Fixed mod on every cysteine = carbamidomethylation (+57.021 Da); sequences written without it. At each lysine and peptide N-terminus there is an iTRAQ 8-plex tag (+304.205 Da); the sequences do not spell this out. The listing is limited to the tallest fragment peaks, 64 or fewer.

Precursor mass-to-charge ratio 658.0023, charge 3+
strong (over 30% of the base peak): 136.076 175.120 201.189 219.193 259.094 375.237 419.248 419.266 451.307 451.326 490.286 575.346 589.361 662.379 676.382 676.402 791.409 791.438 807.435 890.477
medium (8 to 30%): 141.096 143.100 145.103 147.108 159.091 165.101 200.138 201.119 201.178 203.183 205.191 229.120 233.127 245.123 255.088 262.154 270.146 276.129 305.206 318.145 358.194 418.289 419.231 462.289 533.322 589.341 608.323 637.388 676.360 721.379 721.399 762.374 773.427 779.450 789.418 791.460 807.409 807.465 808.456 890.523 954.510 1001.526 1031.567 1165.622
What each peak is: 175.12 = y1 +R | 262.15 = y2 +S | 375.24 = y3 +L | 575.35 = y5 +SI | 662.38 = y6 +S | 791.44 = y7 +E | 890.48 = y8 +V | 1165.62 = y10 +FQ | 419.25 = b1 +N | 490.29 = b2 +A | 589.36 = b3 +V | 676.40 = b4 +S | 807.44 = b5 +M | 954.51 = b6 +F | 245.12 = y2-NH3 | 773.43 = y7-H2O | 1001.53 = y9-NH3 | 789.42 = b5-H2O | 462.29 = a2 | 779.45 = a5 | 318.15 = int(VSM)
Best candidate: NAVSMFQVESSILSR
Reliability: 99%
Mods: only the fixed ones | Matched intensity: 41% | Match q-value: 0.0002 | Observed mass: 1970.985 Da

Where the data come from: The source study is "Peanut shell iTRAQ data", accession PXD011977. Sampled organism(s): Arachis hypogaea. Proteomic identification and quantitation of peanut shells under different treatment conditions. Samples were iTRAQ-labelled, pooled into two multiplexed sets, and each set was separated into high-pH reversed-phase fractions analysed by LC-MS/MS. Recorded for this sample: run type: fraction series; material: shell; extract: high-pH reversed-phase peptide fraction; itraq channels: mixed treatment conditions. The digestion used trypsin. Acquisition instrument: TripleTOF 5600.